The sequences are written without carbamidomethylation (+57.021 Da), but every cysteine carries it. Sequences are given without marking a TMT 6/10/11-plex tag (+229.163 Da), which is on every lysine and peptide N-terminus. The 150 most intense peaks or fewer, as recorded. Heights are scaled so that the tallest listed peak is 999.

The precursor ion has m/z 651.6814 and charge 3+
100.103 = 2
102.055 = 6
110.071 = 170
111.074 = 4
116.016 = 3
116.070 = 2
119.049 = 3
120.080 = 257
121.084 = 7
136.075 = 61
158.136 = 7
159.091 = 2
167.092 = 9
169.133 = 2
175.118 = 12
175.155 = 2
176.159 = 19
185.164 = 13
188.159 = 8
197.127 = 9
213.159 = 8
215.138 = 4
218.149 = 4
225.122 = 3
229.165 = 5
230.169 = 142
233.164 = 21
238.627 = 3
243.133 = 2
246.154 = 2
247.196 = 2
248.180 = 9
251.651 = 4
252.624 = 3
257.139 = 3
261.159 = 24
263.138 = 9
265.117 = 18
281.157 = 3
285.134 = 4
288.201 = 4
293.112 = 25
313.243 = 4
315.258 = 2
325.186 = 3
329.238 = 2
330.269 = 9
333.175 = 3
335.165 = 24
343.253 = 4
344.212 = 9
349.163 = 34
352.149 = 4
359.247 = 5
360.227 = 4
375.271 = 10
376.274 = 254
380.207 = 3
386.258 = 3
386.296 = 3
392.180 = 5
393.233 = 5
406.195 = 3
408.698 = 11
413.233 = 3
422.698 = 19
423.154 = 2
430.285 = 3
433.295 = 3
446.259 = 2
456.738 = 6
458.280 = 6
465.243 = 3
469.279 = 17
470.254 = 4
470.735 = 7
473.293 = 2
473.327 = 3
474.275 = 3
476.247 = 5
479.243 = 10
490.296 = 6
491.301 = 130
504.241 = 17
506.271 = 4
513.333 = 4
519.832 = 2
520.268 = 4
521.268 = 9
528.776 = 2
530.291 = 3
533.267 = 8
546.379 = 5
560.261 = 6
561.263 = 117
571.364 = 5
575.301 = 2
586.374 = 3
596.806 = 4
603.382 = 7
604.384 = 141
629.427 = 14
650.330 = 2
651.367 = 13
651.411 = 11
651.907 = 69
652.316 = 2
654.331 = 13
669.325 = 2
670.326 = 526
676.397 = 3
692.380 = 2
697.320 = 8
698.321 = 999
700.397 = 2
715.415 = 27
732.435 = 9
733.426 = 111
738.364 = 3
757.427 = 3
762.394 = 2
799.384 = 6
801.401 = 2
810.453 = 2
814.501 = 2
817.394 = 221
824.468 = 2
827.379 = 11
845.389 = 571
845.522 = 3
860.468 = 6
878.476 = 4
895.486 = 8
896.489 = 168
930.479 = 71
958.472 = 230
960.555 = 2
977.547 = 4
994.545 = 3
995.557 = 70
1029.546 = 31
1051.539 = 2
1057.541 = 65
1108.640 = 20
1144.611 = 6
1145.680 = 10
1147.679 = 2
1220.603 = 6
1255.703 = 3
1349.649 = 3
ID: NCGHFLVYELDK, very high
Mods: only the fixed ones | Molecular formula: C83[13C]8H139N19[15N]2O24S | Calculated mass: 1952.0232 Da | Mass error: -0.4 ppm | Explained intensity: 89% | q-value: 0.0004 | Protein match: UMOD/GP2/OIT3-like D8C domain-containing protein (NEMVEDRAFT_v1g242253, A7S1S9) | Precursor neutral mass: 1952.022 Da | Residues whose order the peaks leave open: none
Matched peaks:
376.27 → y1 +K
491.30 → y2 +D
246.15 → y2^2
604.38 → y3 +L
733.43 → y4 +E
896.49 → y5 +Y
995.56 → y6 +V
1108.64 → y7 +L
1255.70 → y8 +F
344.21 → b1 +N
504.24 → b2 +C
561.26 → b3 +G
698.32 → b4 +H
845.39 → b5 +F
958.47 → b6 +L
1057.54 → b7 +V
1220.60 → b8 +Y
1349.65 → b9 +E
359.25 → y1-17
473.29 → y2-18
474.28 → y2-17
586.37 → y3-18
715.42 → y4-18
878.48 → y5-18
977.55 → y6-18
827.38 → b5-18
470.74 → b6-18^2
520.27 → b7-18^2
476.25 → a2
533.27 → a3
670.33 → a4
817.39 → a5
930.48 → a6
1029.55 → a7
185.16 → int LV-28
213.16 → int LV
215.14 → int EL-28
225.12 → int EL-18
233.16 → int FL-28
243.13 → int EL
257.14 → int HF-28
261.16 → int FL
263.14 → int VY
265.12 → int YE-28
285.13 → int HF
293.11 → int YE
360.23 → int FLV
392.18 → int VYE
406.20 → int YEL
102.06 → imm. E
110.07 → imm. H
120.08 → imm. F
136.08 → imm. Y
230.17 → whole tag
111.07 → imm. H isotope
121.08 → imm. F isotope

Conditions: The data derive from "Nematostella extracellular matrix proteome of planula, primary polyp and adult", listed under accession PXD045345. Sampled organism(s): Nematostella vectensis. Conditions of this sample: material: decellularized mesoglea (extracellular matrix). Cleaved with trypsin. Analysis was carried out on Q Exactive.